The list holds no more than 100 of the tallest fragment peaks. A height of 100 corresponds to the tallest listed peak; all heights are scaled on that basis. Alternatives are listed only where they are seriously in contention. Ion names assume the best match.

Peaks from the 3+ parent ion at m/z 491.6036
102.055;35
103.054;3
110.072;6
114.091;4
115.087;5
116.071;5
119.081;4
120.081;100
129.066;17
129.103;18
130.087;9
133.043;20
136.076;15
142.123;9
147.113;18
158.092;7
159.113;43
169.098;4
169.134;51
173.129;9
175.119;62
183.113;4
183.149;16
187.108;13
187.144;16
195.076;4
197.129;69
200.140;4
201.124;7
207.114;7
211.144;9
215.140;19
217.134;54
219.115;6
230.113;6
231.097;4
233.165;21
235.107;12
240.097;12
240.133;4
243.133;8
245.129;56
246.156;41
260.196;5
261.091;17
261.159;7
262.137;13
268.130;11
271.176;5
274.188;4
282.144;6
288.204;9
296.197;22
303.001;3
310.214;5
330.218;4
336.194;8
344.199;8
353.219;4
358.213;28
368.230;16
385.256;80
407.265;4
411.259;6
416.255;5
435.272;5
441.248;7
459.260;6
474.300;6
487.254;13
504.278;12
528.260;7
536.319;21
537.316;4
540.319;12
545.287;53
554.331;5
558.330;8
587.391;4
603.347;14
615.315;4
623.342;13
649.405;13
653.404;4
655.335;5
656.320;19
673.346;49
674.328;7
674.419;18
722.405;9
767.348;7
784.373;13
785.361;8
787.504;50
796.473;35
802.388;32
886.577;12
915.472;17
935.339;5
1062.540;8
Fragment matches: {"120.081": "imm(F)", "385.256": "y(3)", "197.129": "b(2)-H2O", "175.119": "y(1)", "545.287": "y(4)", "673.346": "y(5)", "102.055": "imm(E)", "802.388": "y(6)", "358.213": "int. PFL", "296.197": "b(3)-H2O", "133.043": "imm(C(cam))", "215.140": "b(2)", "656.320": "y(5)-NH3", "915.472": "y(7)", "368.230": "y(3)-NH3", "187.144": "a(2)", "784.373": "y(6)-H2O", "487.254": "int. PFLE", "540.319": "b(5)-H2O", "288.204": "y(2)", "558.330": "b(5)", "1062.540": "y(8)", "344.199": "int. VPF", "785.361": "y(6)-NH3", "158.092": "y(1)-NH3", "528.260": "y(4)-NH3", "411.259": "b(4)", "271.176": "y(2)-NH3", "615.315": "int. PFLEQ", "653.404": "b(6)-H2O"}
Leading candidate: ITVPFLEQC(+57.02)PIR
Posterior probability: 99%
Elemental formula: C67H109N17O18S; Cleavages seen: 9 of 11; Protein: Prolyl endopeptidase (PREP, P48147); Neutral mass: 1471.789 Da; Order taken from the database: I1-T2, V3-P4

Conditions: The sample was prepared from Homo sapiens. Sample details: material: cell line; strain: JHOS4. The protein sample was treated with trypsin for digestion. The experiment used HCD for fragmentation.